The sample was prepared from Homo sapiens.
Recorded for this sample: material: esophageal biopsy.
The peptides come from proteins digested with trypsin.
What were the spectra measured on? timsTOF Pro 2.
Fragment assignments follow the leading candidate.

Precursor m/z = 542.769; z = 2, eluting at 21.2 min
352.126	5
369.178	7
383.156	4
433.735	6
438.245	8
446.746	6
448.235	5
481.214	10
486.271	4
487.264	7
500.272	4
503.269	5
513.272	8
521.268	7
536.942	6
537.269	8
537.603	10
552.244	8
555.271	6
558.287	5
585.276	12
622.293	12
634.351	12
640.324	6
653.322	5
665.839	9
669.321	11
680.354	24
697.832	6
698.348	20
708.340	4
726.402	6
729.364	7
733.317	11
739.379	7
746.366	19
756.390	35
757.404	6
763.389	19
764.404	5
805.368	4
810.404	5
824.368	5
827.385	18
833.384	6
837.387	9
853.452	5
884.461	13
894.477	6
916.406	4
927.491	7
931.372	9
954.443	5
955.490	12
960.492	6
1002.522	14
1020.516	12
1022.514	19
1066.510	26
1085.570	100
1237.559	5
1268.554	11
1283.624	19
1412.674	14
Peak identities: 585.276: y5, 698.348: y6 +L, 827.385: y7 +E, 955.490: y8 +K, 500.272: b4, 521.268: y5-CH4SO, 634.351: y6-CH4SO, 680.354: y6-H2O, 369.178: b3-H2O, 833.384: b7-H2O
What it could be:
1. EKELM(ox)GFSK | 0.90
Modifications: oxidation on M5 | Calculated mass: 1083.5270 Da | Explained intensity: 17% | Backbone bonds with an ion: 4 of 8 | Species: Homo sapiens